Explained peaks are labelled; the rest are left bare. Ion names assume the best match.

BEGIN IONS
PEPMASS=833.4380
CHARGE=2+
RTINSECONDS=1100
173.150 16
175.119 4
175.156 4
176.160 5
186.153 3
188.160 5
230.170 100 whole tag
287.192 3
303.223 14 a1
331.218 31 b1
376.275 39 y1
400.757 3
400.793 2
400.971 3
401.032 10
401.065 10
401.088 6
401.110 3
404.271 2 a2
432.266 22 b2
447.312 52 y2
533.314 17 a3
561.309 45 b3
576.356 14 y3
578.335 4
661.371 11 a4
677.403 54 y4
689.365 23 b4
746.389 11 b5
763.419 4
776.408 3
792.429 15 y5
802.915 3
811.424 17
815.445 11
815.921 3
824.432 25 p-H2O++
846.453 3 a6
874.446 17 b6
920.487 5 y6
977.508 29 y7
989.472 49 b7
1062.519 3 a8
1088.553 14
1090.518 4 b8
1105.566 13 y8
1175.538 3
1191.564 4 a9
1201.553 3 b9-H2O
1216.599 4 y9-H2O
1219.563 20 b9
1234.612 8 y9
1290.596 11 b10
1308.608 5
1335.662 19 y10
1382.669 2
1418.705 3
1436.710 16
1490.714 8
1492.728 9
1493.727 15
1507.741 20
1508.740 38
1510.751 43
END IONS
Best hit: [+229.1629]-TTEQGQDTEAK[+229.1629]
Confidence in the match: 0.99
PTMs: a TMT 6/10/11-plex tag on the N-terminus and a TMT 6/10/11-plex tag on K11 | Molecular formula: C63[13C]8H118N16[15N]2O27 | Precursor mass error: -0.5 ppm | Matched intensity: 69% | From protein: Ras and Rab interactor 3 (Rin3, A0A0G2K0G9) | Residues: 433-443 | Neutral mass: 1664.861 Da

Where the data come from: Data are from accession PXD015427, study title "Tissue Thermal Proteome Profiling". The sample originates from Rattus norvegicus. Heated tissue or blood lysates processed with modified SP3, trypsin digestion, TMT10 labelling; shotgun LC-MS/MS on Q Exactive and Orbitrap Fusion Lumos. Proteolysis: trypsin. Frag. method: HCD.